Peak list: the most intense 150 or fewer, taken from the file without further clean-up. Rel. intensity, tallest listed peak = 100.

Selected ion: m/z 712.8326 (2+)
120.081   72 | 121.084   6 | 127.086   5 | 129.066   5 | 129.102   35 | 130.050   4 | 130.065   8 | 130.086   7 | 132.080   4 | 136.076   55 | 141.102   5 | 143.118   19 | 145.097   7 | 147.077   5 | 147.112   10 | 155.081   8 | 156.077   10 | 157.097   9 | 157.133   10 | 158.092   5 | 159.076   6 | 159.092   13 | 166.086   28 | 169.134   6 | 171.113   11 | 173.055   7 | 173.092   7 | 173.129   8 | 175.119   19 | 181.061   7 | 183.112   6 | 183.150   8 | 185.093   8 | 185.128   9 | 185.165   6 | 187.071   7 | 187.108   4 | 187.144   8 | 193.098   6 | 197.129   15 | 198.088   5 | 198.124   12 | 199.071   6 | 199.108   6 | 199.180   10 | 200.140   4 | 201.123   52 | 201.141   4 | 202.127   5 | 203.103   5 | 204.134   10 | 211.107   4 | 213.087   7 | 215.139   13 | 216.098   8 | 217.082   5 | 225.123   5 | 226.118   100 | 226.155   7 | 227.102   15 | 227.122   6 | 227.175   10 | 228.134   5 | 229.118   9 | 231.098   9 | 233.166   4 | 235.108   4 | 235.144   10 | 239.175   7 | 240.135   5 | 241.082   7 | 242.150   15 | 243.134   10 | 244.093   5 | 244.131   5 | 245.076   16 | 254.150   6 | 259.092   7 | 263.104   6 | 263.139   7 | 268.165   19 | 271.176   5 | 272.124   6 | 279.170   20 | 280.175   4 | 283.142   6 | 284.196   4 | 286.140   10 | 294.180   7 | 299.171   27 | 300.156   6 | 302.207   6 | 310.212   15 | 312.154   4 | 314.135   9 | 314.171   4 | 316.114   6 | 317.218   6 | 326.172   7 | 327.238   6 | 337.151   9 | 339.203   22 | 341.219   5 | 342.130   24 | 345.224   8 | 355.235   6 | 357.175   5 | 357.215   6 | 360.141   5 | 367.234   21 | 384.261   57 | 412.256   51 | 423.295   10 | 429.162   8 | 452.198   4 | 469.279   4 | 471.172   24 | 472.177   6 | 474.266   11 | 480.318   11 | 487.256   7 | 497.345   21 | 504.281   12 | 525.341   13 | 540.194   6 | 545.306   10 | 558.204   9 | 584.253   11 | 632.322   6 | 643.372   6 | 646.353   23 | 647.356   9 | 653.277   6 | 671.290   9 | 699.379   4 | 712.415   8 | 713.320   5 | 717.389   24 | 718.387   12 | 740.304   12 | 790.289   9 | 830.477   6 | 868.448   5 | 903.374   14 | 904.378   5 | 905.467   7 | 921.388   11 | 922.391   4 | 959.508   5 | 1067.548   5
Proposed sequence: SPEDELSYPQLF 95%
Calculated mass: 1423.6507 Da | Precursor error: -0.1 ppm | Bonds covered: 8 of 11 | Taxon: Mus musculus | Precursor neutral mass: 1423.651 Da | Termini: one end was not made by the enzyme | Order not shown by the fragments: S1-P2, S7-Y8, P9-Q10
Matched peaks: 166.086 -> y1 | 279.170 -> y2 | 504.281 -> y4 | 185.093 -> b2 | 314.135 -> b3 | 429.162 -> b4 | 558.204 -> b5 | 671.290 -> b6 | 921.388 -> b8 | 487.256 -> y4-NH3 | 540.194 -> b5-H2O | 653.277 -> b6-H2O | 740.304 -> b7-H2O | 903.374 -> b8-H2O | 157.097 -> a2 | 286.140 -> a3 | 339.203 -> PQL internal | 342.130 -> PED internal | 471.172 -> PEDE internal | 584.253 -> PEDEL internal | 120.081 -> imm. F | 136.076 -> imm. Y | 121.084 -> imm. F iso1 | 280.175 -> y2 iso1 | 472.177 -> PEDE internal iso1 | 904.378 -> b8-H2O iso1 | 922.391 -> b8 iso1

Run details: The specimen is from Mus musculus. Proteolytic enzyme: trypsin. The fragmentation method was HCD, and the measurements were made on Q Exactive HF.